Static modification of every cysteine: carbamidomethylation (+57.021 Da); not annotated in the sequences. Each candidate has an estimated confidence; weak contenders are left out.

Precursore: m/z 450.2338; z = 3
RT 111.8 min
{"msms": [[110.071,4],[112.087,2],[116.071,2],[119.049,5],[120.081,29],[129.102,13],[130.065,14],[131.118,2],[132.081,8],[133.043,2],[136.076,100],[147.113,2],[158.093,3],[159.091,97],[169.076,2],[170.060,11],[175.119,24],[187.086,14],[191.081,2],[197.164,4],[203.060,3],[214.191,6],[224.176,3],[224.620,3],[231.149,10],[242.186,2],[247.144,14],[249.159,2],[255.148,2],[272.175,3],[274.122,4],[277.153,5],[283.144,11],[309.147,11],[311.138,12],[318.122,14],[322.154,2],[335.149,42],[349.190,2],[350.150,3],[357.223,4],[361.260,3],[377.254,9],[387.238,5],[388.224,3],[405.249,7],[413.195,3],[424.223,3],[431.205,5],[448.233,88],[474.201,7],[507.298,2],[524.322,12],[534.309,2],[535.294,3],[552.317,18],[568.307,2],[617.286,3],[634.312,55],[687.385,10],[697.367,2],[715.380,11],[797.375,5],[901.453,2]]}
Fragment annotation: 112.087 -> imm(R-NH3) | 120.081 -> imm(F) | 133.043 -> imm(C(cam)) | 136.076 -> imm(Y) | 158.093 -> y1-NH3 | 159.091 -> imm(W) | 175.119 -> y1 | 214.191 -> a2 | 224.176 -> b2-H2O | 224.620 -> y3++ | 242.186 -> b2 | 249.159 -> int. IY-CO | 274.122 -> int. LC | 277.153 -> int. IY | 283.144 -> int. YF-CO | 309.147 -> y4-NH3++ | 311.138 -> int. YF | 318.122 -> y2-NH3 | 322.154 -> int. YW-CO | 335.149 -> y2 | 349.190 -> b5-H2O++ | 350.150 -> int. YW | 377.254 -> a3 | 387.238 -> b3-H2O | 388.224 -> b3-NH3 | 405.249 -> b3 | 424.223 -> int. IYF | 431.205 -> y3-NH3 | 448.233 -> y3 | 474.201 -> int. YFY | 524.322 -> a4 | 534.309 -> b4-H2O | 535.294 -> b4-NH3 | 552.317 -> b4 | 617.286 -> y4-NH3 | 634.312 -> y4 | 687.385 -> a5 | 697.367 -> b5-H2O | 715.380 -> b5 | 797.375 -> y5 | 901.453 -> b6
Call: KIYFYWLCR (fairly high, 85%); alternatively KIYFYWICR (very low, 10%)
These differ only by I and L, which have the same mass.
Error: -0.2 ppm; Neutral mass: 1347.680 Da

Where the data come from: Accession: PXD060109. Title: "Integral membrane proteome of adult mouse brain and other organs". The sample material stems from Mus musculus. Sample details: genotype: wild type; material: lung; extract: integral membrane fraction (carbonate-extracted); time: adult. Protein digestion was performed with trypsin.